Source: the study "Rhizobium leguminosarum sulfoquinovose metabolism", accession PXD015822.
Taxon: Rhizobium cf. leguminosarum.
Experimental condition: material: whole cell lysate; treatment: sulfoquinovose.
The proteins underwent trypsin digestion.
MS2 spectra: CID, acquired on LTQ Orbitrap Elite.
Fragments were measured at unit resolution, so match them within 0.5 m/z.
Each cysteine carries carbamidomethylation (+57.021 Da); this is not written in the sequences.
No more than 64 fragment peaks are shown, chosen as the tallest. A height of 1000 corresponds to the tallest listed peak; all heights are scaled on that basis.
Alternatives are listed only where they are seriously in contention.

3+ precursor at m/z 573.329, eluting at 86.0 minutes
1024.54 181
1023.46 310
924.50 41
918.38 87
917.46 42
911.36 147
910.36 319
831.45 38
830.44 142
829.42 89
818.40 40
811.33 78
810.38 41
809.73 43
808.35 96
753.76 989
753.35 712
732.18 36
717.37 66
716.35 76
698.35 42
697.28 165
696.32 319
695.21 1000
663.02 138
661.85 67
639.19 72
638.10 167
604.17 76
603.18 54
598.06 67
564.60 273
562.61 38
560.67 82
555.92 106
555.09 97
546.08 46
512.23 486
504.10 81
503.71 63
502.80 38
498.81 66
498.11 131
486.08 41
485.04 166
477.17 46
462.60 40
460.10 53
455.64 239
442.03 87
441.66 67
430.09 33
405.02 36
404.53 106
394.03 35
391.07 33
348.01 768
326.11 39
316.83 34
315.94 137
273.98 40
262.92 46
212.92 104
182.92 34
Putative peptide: VLLANHYVIPLFYR [0.99]
Modifications: none
Elemental formula: C85H128N20O18
Monoisotopic mass: 1716.9715 Da
Bond coverage: 9 of 13
Neutral mass: 1716.965 Da
Order not shown by the fragments: A4-N5, H6-Y7, F12-R14
Annotation: 485.04: y3, 695.21: y5, 348.01: y5++, 808.35: y6, 404.53: y6++, 604.17: y9++, 753.76: y12++, 809.73: y13++, 212.92: b2, 326.11: b3, 811.33: b7, 910.36: b8, 455.64: b8++, 1023.46: b9, 512.23: b9++, 560.67: b10++, 486.08: y3 isotope, 696.32: y5 isotope, 911.36: b8 isotope, 1024.54: b9 isotope